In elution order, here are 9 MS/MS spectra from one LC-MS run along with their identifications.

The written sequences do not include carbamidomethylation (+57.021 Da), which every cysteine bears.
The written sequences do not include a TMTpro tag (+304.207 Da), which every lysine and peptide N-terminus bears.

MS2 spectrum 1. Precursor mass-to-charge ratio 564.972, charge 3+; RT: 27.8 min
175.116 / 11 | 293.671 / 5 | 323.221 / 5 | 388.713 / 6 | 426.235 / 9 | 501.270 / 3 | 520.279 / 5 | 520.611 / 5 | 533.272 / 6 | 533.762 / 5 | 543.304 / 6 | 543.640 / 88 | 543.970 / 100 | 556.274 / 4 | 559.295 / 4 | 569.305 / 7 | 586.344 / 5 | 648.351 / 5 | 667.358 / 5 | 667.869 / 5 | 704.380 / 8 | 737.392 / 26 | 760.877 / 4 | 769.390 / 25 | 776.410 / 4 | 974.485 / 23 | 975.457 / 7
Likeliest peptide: GASQAGM[Oxidation]LAPGTRR (confidence 0.90)
Modifications: oxidation on M7
Explained intensity: 10%
Cleavages seen: 4 of 13
Residues the ladder does not order: G1-Q4, A5-G6, M7-A9, P10-R13
Peak labels: y1 at 175.116 | y5^2 at 293.671 | precursor-NH3^3 at 559.295 | y5-NH3 at 569.305 | b4 at 648.351 | b6 at 776.410

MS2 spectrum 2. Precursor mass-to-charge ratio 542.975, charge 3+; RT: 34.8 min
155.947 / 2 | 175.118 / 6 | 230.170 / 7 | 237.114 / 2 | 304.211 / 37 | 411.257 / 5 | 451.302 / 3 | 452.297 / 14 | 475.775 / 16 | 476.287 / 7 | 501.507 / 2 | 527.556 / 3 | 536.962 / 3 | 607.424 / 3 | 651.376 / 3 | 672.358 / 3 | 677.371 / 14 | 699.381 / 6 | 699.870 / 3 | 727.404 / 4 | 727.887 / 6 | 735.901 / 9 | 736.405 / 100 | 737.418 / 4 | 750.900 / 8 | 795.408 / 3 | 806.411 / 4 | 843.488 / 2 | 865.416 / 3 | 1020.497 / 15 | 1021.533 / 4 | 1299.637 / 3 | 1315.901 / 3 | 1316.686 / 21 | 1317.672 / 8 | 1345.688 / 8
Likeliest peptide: GSIDEVDKR (confidence 0.95)
Modifications: only the fixed ones
Explained intensity: 30%
Cleavages seen: 4 of 8
Residues the ladder does not order: G1-D4, V6-D7
Peak labels: y1 at 175.118 | y2^2 at 304.211 | y4^2 at 411.257 | y5^2 at 475.775 | precursor-H2O^3 at 536.962 | y2 at 607.424 | b4 at 677.371 | b5 at 806.411 | b7 at 1020.497

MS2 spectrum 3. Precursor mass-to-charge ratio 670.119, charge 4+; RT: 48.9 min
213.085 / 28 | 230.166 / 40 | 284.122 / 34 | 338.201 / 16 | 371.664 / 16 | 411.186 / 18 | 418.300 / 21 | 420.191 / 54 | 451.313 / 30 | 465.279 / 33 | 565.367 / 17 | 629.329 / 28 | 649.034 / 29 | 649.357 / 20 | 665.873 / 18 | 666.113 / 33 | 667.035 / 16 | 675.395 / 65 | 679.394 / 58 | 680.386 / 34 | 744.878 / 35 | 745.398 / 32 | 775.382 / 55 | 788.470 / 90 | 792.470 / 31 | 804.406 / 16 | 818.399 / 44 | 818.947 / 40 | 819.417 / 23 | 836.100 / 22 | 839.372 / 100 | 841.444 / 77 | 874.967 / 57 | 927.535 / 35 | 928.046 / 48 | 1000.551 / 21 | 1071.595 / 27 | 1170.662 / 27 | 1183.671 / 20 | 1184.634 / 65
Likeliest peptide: NYKSEEEFIHINNK (confidence 0.90)
Modifications: only the fixed ones
Explained intensity: 20%
Cleavages seen: 6 of 13
Protein's organism: Homo sapiens
Residues the ladder does not order: N1-E6, E7-I9
Peak labels: y1 at 451.313 | y5^2 at 465.279 | y2 at 565.367 | b10^3 at 629.329 | precursor-NH3^4 at 665.873 | b11^3 at 667.035 | y3 at 679.394 | b6^2 at 680.386 | b9^2 at 874.967

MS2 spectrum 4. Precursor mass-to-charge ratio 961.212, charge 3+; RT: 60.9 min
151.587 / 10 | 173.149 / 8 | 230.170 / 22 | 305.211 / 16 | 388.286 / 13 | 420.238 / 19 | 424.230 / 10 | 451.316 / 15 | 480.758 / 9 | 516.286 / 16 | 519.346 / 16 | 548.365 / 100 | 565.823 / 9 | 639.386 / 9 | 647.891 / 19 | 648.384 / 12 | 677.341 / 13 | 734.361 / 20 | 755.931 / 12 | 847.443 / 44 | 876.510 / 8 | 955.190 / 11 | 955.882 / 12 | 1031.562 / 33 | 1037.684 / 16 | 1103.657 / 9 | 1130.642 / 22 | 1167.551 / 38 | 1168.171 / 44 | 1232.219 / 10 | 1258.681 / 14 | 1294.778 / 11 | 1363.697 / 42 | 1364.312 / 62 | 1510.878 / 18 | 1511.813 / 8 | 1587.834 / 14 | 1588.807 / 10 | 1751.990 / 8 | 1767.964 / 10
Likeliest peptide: DAGEGLLAVQITDQEGKPK (confidence 0.99)
Modifications: only the fixed ones
Explained intensity: 55%
Cleavages seen: 12 of 18
Residues the ladder does not order: A2-E4, L7-A8, T12-D13, Q14-E15, G16-K17
Peak labels: intact tag at 305.211 | b1 at 420.238 | y1 at 451.316 | y4^2 at 519.346 | y2 at 548.365 | y6-NH3^2 at 639.386 | y6^2 at 647.891 | b4 at 677.341 | b5 at 734.361 | y8^2 at 755.931 | b6 at 847.443 | y10^2 at 876.510 | precursor-H2O^3 at 955.190 | b8 at 1031.562 | y4 at 1037.684 | b9 at 1130.642 | b10 at 1258.681 | y6 at 1294.778 | y8 at 1510.878 | b13 at 1587.834 | y10 at 1751.990

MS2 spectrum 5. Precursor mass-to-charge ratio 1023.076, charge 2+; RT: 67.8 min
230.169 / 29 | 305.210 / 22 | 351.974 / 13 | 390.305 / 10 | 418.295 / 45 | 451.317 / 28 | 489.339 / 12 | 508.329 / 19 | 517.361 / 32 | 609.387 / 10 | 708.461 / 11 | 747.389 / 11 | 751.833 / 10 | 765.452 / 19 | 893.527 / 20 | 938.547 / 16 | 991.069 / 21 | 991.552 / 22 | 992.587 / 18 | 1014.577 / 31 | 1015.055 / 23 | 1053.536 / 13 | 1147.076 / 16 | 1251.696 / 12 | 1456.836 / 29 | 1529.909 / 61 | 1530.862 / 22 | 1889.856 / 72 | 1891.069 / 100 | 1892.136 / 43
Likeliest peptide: LYNVVVDTEVTGK (confidence 0.99)
Modifications: only the fixed ones
Explained intensity: 31%
Cleavages seen: 9 of 12
Residues the ladder does not order: Y2-V4, T8-E9
Peak labels: intact tag at 305.210 | a1 at 390.305 | b1 at 418.295 | y1 at 451.317 | y2 at 508.329 | y3 at 609.387 | y4 at 708.461 | b5 at 893.527 | y6 at 938.547 | b6 at 992.587 | precursor-NH3^2 at 1014.577 | y9 at 1251.696

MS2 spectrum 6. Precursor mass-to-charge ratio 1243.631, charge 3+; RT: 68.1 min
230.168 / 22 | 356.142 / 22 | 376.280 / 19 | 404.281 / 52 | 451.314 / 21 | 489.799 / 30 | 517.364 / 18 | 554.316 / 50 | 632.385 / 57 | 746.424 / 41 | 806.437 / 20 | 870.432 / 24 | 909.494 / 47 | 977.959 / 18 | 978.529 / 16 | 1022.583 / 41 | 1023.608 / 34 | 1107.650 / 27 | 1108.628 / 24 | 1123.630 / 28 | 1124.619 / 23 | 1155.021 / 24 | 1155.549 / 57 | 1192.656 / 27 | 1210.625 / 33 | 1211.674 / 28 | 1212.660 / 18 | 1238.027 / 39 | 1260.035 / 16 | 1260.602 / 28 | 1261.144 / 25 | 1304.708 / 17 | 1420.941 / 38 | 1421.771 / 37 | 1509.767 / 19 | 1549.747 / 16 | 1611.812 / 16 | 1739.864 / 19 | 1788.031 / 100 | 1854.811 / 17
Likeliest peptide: VLDNYLTSPLPEEVDETSAEDEGVSQRK (confidence 0.90)
Modifications: only the fixed ones
Explained intensity: 45%
Cleavages seen: 12 of 27
Protein's organism: Homo sapiens
Residues the ladder does not order: S8-D15, E16-T17, S18-D21, G23-R27
Peak labels: internal PEE at 356.142 | a1 at 376.280 | b1 at 404.281 | y1 at 451.314 | y6^2 at 489.799 | b2 at 517.364 | y7^2 at 554.316 | b3 at 632.385 | b4 at 746.424 | y13^2 at 870.432 | b5 at 909.494 | b6 at 1022.583 | y7 at 1107.650 | b7 at 1123.630 | b8-H2O at 1192.656 | y11 at 1509.767 | y13 at 1739.864

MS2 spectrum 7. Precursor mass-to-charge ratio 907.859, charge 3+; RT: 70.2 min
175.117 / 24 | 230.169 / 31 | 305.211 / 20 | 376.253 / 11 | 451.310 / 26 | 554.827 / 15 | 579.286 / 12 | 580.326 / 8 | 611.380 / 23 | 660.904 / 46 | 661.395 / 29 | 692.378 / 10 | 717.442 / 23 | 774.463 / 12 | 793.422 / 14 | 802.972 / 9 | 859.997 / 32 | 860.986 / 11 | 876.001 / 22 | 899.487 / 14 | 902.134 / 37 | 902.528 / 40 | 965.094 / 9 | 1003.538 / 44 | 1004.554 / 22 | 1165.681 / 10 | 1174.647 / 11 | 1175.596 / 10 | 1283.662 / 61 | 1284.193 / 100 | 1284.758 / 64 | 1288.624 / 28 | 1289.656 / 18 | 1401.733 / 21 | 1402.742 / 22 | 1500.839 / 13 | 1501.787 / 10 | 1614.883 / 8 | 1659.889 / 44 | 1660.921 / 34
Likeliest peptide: AENGKLVINGNPITIFQER (confidence 0.90)
Modifications: only the fixed ones
Explained intensity: 35%
Cleavages seen: 12 of 18
Protein's organism: Homo sapiens
Residues the ladder does not order: E2-K5, P12-I13, F16-E18
Peak labels: y1 at 175.117 | intact tag at 305.211 | b1 at 376.253 | b5^2 at 554.827 | y4 at 579.286 | b6^2 at 611.380 | b7^2 at 660.904 | y5 at 692.378 | b8^2 at 717.442 | b9^2 at 774.463 | y6 at 793.422 | b10^2 at 802.972 | b11^2 at 859.997 | y8 at 1003.538 | y12 at 1401.733 | y12+i at 1402.742 | y13 at 1500.839

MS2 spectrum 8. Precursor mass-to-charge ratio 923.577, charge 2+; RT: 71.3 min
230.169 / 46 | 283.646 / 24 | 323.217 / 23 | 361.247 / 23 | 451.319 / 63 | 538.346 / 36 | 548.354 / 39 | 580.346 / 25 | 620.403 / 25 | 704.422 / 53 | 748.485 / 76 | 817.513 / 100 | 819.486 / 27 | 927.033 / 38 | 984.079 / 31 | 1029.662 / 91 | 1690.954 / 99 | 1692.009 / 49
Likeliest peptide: TQGIIPLAPISK (confidence 0.90)
Modifications: only the fixed ones
Explained intensity: 48%
Cleavages seen: 5 of 11
Residues the ladder does not order: T1-I4, P6-A8, P9-I10
Peak labels: y1 at 451.319 | y2 at 538.346 | b4 at 704.422 | y4 at 748.485 | b5 at 817.513 | y7 at 1029.662

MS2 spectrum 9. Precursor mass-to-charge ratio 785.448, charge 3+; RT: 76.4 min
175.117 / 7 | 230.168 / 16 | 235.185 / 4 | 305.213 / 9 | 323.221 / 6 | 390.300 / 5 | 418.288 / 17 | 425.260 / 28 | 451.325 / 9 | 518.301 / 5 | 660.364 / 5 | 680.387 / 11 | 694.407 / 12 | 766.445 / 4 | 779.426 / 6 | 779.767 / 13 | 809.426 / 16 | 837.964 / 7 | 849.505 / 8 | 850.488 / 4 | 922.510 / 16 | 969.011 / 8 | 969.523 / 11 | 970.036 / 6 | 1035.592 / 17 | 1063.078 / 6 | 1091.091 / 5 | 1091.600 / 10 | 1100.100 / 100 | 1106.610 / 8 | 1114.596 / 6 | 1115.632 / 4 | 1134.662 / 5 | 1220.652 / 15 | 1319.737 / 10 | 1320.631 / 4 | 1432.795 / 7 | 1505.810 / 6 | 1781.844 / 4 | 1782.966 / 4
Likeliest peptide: IFDEILVNAADNKQR (confidence 0.90)
Modifications: only the fixed ones
Explained intensity: 49%
Cleavages seen: 10 of 14
Residues the ladder does not order: F2-D3, A10-D11, N12-Q14
Peak labels: y1 at 175.117 | intact tag at 305.213 | a1 at 390.300 | b1 at 418.288 | y4^2 at 425.260 | y9^2 at 660.364 | b3 at 680.387 | precursor-NH3^3 at 779.767 | b4 at 809.426 | y12^2 at 837.964 | y4 at 849.505 | b5 at 922.510 | y14^2 at 969.011 | b6 at 1035.592 | y7 at 1106.610 | b7 at 1134.662 | y8 at 1220.652 | b9 at 1319.737 | y10 at 1432.795 | b11 at 1505.810

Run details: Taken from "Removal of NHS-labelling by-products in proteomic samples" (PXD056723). Organisms in this study: Homo sapiens and Bos taurus. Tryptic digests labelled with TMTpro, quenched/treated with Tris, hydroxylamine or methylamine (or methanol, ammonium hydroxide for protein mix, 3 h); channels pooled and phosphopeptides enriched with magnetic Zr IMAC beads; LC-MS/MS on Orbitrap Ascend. Recorded for this sample: strain: Expi293; material: cell line tryptic peptides; treatment: Tris quench. Proteins were digested with trypsin. Note that the data were acquired on Orbitrap Ascend with HCD fragmentation.